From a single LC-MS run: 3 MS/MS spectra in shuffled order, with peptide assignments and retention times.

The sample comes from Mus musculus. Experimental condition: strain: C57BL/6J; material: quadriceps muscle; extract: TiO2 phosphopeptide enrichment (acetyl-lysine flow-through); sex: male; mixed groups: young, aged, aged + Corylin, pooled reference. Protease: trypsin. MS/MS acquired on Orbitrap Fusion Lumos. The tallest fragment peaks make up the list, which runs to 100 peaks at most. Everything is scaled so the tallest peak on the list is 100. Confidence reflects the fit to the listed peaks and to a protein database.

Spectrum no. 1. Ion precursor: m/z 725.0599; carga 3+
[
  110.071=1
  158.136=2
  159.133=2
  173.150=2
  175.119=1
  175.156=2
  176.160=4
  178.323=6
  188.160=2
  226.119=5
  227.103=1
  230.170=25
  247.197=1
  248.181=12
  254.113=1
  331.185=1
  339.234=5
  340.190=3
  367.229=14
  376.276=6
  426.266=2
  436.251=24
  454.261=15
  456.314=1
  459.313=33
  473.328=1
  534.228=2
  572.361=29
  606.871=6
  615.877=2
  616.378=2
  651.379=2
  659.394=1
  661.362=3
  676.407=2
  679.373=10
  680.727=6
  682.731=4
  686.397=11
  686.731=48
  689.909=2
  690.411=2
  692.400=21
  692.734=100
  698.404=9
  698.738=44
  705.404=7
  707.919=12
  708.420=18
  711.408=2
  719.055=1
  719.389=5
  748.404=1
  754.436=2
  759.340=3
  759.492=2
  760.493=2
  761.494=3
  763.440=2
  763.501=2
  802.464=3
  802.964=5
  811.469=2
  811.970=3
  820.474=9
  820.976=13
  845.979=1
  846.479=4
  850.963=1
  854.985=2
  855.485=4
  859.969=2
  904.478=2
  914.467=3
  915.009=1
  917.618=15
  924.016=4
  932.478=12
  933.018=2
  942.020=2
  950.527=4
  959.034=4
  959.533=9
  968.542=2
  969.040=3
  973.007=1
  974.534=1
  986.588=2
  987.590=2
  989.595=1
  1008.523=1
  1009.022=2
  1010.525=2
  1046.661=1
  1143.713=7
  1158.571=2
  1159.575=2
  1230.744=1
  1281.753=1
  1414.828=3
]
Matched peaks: {"376.276": "y(1) +K[TMT6plex]", "917.618": "y(4) +PSK[TMT6plex]", "459.313": "y(4)++", "1046.661": "y(5) +E", "1143.713": "y(6) +P", "572.361": "y(6)++", "1230.744": "y(7) +S", "615.877": "y(7)++", "659.394": "y(8)++ +S", "1414.828": "y(9) +P", "707.919": "y(9)++", "820.474": "y(11)++ +PQ", "367.229": "b(1) +[TMT6plex]-H", "534.228": "b(2) +S[Phospho]", "759.340": "b(4) +PQ", "606.871": "y(7)-H2O++", "763.440": "y(10)-NH3++", "811.469": "y(11)-H2O++", "854.985": "y(12)-H3PO4++", "436.251": "b(2)-H3PO4", "661.362": "b(4)-H3PO4", "331.185": "b(4)-H3PO4++", "932.478": "b(7)-H3PO4", "1158.571": "b(9)-H3PO4", "339.234": "a(1)", "692.400": "precursor-H3PO4+++", "719.055": "precursor-H2O+++", "719.389": "precursor-NH3+++", "110.071": "imm H", "230.170": "cleaved tag", "616.378": "y(7)++ 13C", "708.420": "y(9)++ 13C", "811.970": "y(11)-H2O++ 13C", "820.976": "y(11)++ 13C", "1159.575": "b(9)-H3PO4 13C"}
Peptide: [TMT6plex]-HS[Phospho]PQPSSPEPSK[TMT6plex]K[TMT6plex] (99%)
Recorded at 21.6 min

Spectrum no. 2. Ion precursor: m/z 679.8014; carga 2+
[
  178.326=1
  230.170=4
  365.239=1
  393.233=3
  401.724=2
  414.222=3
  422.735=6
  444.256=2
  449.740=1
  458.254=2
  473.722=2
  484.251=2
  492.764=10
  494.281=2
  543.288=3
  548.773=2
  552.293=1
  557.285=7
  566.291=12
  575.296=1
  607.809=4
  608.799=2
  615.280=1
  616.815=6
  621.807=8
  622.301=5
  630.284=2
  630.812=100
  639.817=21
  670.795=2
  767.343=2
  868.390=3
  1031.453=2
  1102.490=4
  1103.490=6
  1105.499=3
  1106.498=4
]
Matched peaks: {"393.233": "b(1) +[TMT6plex]-Y", "494.281": "b(2) +T", "422.735": "b(5)++ +HGR", "458.254": "b(6)++ +A", "630.284": "y(6)-H3PO4", "767.343": "y(7)-H3PO4", "868.390": "y(8)-H3PO4", "414.222": "b(5)-NH3++", "449.740": "b(6)-NH3++", "492.764": "b(7)-H3PO4++", "557.285": "b(8)-H3PO4++", "365.239": "a(1)", "630.812": "precursor-H3PO4++", "670.795": "precursor-H2O++", "230.170": "cleaved tag"}
Peptide: [TMT6plex]-YTHGRAS[Phospho]EE (99%)
Recorded at 12.3 min

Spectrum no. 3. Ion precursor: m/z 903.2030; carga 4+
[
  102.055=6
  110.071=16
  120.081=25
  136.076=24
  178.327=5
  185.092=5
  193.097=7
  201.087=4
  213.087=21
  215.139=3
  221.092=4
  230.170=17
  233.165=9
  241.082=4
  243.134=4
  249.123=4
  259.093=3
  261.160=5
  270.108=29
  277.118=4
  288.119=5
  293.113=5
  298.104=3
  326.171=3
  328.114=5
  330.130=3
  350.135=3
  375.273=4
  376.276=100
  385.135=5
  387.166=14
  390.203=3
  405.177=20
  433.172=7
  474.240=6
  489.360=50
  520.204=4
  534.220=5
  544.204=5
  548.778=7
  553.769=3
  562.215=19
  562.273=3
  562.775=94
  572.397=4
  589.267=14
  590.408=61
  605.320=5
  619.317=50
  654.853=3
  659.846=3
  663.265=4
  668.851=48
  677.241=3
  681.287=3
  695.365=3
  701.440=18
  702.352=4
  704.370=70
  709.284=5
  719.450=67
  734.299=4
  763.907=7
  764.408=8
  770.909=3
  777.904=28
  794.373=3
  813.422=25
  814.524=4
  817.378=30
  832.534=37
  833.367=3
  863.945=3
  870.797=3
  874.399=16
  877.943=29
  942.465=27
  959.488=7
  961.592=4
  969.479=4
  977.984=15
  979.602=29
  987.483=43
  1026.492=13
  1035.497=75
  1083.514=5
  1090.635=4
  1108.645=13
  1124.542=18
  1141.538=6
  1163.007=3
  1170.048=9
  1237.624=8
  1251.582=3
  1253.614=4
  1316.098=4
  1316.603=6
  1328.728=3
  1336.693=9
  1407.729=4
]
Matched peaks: {"376.276": "y(1) +K[TMT6plex]", "489.360": "y(2) +L", "590.408": "y(3) +T", "719.450": "y(4) +E", "832.534": "y(5) +L", "979.602": "y(6) +F", "1108.645": "y(7) +E", "1328.728": "y(9) +GY", "770.909": "y(11)++ +PD", "863.945": "y(13)++ +AD", "474.240": "b(2) +[TMT6plex]-ED", "589.267": "b(3) +D", "702.352": "b(4) +L", "817.378": "b(5) +D", "874.399": "b(6) +G", "987.483": "b(7) +I", "1124.542": "b(8) +H", "562.775": "b(8)++", "1237.624": "b(9) +I", "619.317": "b(9)++", "1336.693": "b(10) +V", "668.851": "b(10)++", "1407.729": "b(11) +A", "704.370": "b(11)++", "777.904": "b(12)++ +F", "813.422": "b(13)++ +A", "877.943": "b(14)++ +E", "942.465": "b(15)++ +E", "977.984": "b(16)++ +A", "1035.497": "b(17)++ +D", "1141.538": "b(19)++ +PD", "1170.048": "b(20)++ +G", "1251.582": "b(21)++ +Y", "1316.098": "b(22)++ +E", "572.397": "y(3)-H2O", "701.440": "y(4)-H2O", "814.524": "y(5)-H2O", "961.592": "y(6)-H2O", "1090.635": "y(7)-H2O", "969.479": "b(7)-H2O", "553.769": "b(8)-H2O++", "659.846": "b(10)-H2O++", "695.365": "b(11)-H2O++", "1026.492": "b(17)-H2O++", "959.488": "a(7)", "185.092": "internal DP-CO", "193.097": "internal GY-CO", "201.087": "internal AE", "213.087": "internal DP", "215.139": "internal TL", "221.092": "internal GY", "233.165": "internal FL-CO", "241.082": "internal EE-H2O", "243.134": "internal LE", "249.123": "internal EF-CO", "259.093": "internal EE", "261.160": "internal FL", "270.108": "internal PDG", "277.118": "internal EF", "293.113": "internal YE", "328.114": "internal DPD", "330.130": "internal AEE", "350.135": "internal GYE", "385.135": "internal DPDG", "390.203": "internal EFL", "433.172": "internal PDGY", "562.215": "internal PDGYE", "709.284": "internal PDGYEF", "102.055": "imm E", "110.071": "imm H", "120.081": "imm F", "136.076": "imm Y", "230.170": "cleaved tag", "1316.603": "b(22)++ 13C"}
Peptide: [TMT6plex]-EDDLDGIHIVAFAEEADPDGYEFLETLK[TMT6plex] (99%)
Recorded at 83.7 min